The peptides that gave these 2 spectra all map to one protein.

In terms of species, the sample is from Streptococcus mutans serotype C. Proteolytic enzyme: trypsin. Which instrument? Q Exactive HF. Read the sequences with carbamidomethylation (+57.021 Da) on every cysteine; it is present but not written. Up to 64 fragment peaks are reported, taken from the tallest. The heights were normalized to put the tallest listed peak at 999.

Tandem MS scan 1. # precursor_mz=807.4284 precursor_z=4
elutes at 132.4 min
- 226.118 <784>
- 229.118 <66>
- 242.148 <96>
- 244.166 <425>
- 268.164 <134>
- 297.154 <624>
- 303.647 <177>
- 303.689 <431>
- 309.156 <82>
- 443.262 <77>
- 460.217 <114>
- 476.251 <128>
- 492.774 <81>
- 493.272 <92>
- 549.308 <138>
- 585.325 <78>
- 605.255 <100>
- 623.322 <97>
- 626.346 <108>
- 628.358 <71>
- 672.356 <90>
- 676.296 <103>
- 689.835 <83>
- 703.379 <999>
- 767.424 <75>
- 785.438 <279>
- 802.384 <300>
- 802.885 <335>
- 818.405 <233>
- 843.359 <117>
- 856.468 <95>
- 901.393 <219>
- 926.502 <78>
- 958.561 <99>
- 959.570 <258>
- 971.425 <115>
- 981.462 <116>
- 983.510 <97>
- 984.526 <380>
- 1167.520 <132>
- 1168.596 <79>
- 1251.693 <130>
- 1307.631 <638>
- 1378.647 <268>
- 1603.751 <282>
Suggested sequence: DLKDLSIAQLATLAGIPQAPTQYDPYAQPK, 99%
What each peak is:
mz,ion
703.379,y6
226.118,int. PQ
1307.631,y11
297.154,int. PQA
244.166,y2
984.526,b9
802.885,y14++ 13C
802.384,y14++
1603.751,y14
785.438,b7
1378.647,y12
818.405,y7
549.308,b10++
268.164,int. GIP
1251.693,b12-H2O
981.462,y8
460.217,int. PYAQ
626.346,b12-H2O++
605.255,int. PTQYD
242.148,int. QL
856.468,b8
493.272,b9++ 13C
672.356,b6
689.835,y12++
492.774,b9++
585.325,b5
443.262,y4
767.424,b7-H2O
229.118,b2

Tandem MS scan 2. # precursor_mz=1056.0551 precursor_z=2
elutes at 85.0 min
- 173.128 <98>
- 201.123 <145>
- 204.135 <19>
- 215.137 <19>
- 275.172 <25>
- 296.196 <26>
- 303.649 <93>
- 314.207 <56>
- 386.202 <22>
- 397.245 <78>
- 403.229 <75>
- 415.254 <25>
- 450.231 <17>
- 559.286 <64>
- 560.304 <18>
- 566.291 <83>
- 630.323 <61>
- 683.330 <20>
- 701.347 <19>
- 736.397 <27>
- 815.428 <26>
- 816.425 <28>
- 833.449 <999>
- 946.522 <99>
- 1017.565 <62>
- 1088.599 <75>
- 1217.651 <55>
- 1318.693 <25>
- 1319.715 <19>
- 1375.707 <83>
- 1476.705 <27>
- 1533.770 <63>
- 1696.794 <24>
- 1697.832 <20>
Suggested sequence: TVLTYGTGTEAAIPGLYQAGK, 99%
What each peak is:
mz,ion
833.449,y8
201.123,b2
946.522,y9
173.128,a2
1375.707,b14
566.291,y5
397.245,b4-H2O
403.229,y4
1088.599,y11
559.286,int. PGLYQ
1533.770,y16
1017.565,y10
630.323,int. PGLYQA
314.207,b3
1217.651,y12
816.425,y8-NH3
296.196,b3-H2O
275.172,y3
1318.693,y13
415.254,b4
386.202,y4-NH3
215.137,int. LT
204.135,y2
560.304,b5-H2O

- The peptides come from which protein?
  Penicillin-binding protein PBP1A (pbp1a, A0AAX1K0V0).

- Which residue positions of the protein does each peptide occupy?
  DLKDLSIAQLATLAGIPQAPTQYDPYAQPK (224-253), TVLTYGTGTEAAIPGLYQAGK (567-587).

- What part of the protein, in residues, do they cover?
  51 of 743 residues covered (7%).